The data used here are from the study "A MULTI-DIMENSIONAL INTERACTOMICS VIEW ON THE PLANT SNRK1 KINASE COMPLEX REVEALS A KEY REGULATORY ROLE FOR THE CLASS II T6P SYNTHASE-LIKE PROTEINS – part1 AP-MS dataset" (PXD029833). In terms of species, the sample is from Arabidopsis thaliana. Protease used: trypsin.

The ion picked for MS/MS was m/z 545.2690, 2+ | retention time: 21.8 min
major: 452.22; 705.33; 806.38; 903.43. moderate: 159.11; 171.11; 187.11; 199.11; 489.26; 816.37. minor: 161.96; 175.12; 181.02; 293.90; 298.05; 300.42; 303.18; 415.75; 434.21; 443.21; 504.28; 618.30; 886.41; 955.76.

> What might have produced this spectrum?
SVPTSEWQR
Confidence in the match: 0.99

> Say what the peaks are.
| m/z | ion |
|---|---|
| 175.12 | y1 |
| 303.18 | y2 |
| 489.26 | y3 |
| 618.30 | y4 |
| 705.33 | y5 |
| 806.38 | y6 |
| 903.43 | y7 |
| 452.22 | y7 2+ |
| 187.11 | b2 |
| 886.41 | y7-NH3 |
| 159.11 | a2 |
| 171.11 | PT-CO internal |
| 199.11 | PT internal |

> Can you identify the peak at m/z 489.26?
m/z 489.26: y3, the last 3 residues (WQR), charge 1+.

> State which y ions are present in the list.
y1, y2, y3, y4, y5, y6 and y7.